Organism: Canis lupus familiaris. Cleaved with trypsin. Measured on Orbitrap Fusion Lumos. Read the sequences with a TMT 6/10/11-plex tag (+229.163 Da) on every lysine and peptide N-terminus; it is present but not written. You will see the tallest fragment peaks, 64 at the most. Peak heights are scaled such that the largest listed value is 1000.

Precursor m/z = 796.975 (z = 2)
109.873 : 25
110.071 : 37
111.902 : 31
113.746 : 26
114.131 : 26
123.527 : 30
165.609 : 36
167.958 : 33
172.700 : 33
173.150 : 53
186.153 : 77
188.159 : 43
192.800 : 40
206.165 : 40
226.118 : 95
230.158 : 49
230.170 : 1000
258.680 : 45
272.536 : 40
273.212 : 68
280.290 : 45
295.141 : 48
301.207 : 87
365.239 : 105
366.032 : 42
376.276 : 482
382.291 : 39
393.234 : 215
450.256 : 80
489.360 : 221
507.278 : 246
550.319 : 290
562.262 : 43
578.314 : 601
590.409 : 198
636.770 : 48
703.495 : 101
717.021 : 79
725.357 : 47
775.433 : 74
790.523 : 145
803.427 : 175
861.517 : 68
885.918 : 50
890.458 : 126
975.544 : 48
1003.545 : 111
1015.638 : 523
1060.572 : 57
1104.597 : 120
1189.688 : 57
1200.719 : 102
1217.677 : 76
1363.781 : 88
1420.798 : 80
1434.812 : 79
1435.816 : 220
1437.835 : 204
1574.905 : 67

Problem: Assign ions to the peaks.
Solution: 376.276: y1 | 489.360: y2 | 590.409: y3 | 703.495: y4 | 790.523: y5 | 1015.638: y7 | 1200.719: y10 | 393.234: b1 | 450.256: b2 | 507.278: b3 | 578.314: b4 | 803.427: b6 | 890.458: b7 | 1003.545: b8 | 1104.597: b9 | 1217.677: b10 | 365.239: a1 | 550.319: a4 | 775.433: a6 | 975.544: a8 | 1189.688: a10 | 226.118: PQ internal | 230.170: intact tag

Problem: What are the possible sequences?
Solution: YGGAPQSLTLK (99%)